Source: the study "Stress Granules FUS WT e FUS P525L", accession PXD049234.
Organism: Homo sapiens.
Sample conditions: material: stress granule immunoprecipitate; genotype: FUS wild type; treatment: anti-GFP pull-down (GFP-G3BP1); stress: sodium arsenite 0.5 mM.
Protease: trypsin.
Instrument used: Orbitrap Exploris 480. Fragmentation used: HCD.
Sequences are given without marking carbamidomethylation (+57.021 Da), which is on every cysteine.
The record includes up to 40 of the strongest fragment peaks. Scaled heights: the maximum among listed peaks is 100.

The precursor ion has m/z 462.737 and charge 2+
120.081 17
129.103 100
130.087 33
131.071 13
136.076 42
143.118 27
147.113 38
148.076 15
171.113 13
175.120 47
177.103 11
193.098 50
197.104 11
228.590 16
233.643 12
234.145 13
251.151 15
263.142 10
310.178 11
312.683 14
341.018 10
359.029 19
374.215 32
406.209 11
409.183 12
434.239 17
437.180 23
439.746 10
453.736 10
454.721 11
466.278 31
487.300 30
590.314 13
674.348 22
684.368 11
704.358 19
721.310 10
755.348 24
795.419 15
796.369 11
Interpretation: KLDEEYK
Chance of being right: 0.85
Runners-up: none of these [0.15]
Modifications: none
Chemical formula: C41H65N9O15
Theoretical neutral mass: 923.4600 Da
Source protein: Ninein (NIN, Q8N4C6)
Protein positions: 421-427
Protein's organism: Homo sapiens
Ion assignments: y1 = 147.11, y2 = 310.18, y6 = 796.37, y1-H2O = 129.10, y1-NH3 = 130.09, parent-H2O 2+ = 453.74, imm(Y) = 136.08